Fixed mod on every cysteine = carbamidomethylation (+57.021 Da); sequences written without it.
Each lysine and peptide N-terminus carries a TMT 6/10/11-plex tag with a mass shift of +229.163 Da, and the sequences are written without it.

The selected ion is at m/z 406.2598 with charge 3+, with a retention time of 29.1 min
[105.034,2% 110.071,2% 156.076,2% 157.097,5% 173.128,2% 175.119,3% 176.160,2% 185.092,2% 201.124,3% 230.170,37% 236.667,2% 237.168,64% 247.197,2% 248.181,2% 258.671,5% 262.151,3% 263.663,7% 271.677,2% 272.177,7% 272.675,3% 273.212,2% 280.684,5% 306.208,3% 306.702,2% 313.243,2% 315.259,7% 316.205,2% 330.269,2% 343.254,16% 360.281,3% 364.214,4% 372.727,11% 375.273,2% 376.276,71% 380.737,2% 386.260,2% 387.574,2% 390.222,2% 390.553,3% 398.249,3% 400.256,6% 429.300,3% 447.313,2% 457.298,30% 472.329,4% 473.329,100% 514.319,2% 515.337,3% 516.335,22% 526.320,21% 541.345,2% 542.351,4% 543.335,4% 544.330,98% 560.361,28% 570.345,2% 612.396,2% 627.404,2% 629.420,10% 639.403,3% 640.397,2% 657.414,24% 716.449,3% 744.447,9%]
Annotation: 376.276 = y1; 473.329 = y2; 237.168 = y2++; 560.361 = y3; 280.684 = y3++; 343.254 = b1; 457.298 = b2; 544.330 = b3; 657.414 = b4; 744.447 = b5; 542.351 = y3-H2O; 543.335 = y3-NH3; 271.677 = y3-H2O++; 526.320 = b3-H2O; 639.403 = b4-H2O; 315.259 = a1; 429.300 = a2; 516.335 = a3; 629.420 = a4; 716.449 = a5; 400.256 = precursor-H2O+++; 157.097 = internal-SP-CO; 173.128 = internal-SL-CO; 185.092 = internal-SP; 201.124 = internal-SL; 230.170 = intact tag
Match: INSLSPK
Certainty: 99%
Elemental formula: C49[13C]8H99N11[15N]2O15 | Monoisotopic mass: 1215.7593 Da | Matched intensity: 85% | Backbone bonds with an ion: 6 of 6 | Species: Mus musculus | Measured neutral mass: 1215.758 Da | Order taken from the database: none

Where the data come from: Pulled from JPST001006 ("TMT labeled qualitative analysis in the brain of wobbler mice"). Biological source: Mus musculus. Recorded for this sample: material: brain; tmt mix: wobbler and wild type; fraction: 5. Digested with trypsin. Instrument = Q Exactive.